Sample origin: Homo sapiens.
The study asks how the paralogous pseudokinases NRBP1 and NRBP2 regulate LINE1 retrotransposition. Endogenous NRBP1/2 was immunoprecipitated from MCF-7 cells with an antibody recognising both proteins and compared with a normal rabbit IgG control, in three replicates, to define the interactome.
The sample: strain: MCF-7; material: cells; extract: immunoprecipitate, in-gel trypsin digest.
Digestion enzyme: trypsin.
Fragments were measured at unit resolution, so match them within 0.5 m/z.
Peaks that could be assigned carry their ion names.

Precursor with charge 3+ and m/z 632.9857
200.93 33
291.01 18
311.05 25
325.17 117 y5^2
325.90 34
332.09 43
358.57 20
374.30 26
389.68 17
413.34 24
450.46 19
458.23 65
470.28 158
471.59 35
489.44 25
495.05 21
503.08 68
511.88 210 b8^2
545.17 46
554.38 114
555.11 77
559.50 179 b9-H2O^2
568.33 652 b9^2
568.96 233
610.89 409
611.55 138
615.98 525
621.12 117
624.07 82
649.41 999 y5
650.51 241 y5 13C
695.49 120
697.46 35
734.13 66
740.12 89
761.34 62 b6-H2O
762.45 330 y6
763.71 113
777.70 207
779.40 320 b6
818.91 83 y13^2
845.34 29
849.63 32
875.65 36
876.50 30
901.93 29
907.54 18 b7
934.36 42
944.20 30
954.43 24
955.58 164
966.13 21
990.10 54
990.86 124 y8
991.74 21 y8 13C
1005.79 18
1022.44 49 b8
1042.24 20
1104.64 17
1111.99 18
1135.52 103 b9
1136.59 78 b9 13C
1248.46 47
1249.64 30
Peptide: FLHC(triox)TEKDLIPYLEK
How sure: strong
Also possible: n/a
Mods: trioxidation on C4
Chemical formula: C86H133N19O27S
Error: +0.7 ppm
Explained intensity: 50%
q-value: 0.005
Protein match: U5 small nuclear ribonucleoprotein 200 kDa helicase (SNRNP200, O75643)
Taxon: Homo sapiens
Precursor neutral mass: 1895.935 Da
Order taken from the database: F1-L2, H3-E6, P11-K15